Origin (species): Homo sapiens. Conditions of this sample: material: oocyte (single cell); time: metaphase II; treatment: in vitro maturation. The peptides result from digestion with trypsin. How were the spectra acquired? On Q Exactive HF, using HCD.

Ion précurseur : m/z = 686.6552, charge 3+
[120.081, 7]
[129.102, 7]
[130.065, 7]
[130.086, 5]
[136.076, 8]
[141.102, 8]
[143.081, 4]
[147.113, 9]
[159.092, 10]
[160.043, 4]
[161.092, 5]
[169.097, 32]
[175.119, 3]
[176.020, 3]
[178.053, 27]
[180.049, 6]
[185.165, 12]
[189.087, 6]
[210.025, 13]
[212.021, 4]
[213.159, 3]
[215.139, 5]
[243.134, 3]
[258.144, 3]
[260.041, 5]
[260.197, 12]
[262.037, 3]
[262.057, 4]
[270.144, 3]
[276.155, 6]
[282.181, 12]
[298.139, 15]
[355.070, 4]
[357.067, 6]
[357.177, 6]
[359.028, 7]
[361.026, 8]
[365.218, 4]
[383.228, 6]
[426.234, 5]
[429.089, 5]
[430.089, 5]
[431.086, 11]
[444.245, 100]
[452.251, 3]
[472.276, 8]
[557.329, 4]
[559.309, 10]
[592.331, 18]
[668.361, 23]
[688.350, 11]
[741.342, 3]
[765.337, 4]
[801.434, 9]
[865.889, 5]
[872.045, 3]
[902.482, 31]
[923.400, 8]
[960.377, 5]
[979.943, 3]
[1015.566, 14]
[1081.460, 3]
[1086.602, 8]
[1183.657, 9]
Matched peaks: y1-H2O at 129.102, y1-NH3 at 130.086, Y immonium at 136.076, y1 at 147.113, a2 at 185.165, b2 at 213.159, y6 at 765.337, y14 2+ at 865.889, y15 2+ at 923.400, y16 2+ at 979.943
Proposed peptide: VLDGTIEYMRDPDDQYK, probability 90%
Chemical formula: C89H136N22O32S; Taxon: Homo sapiens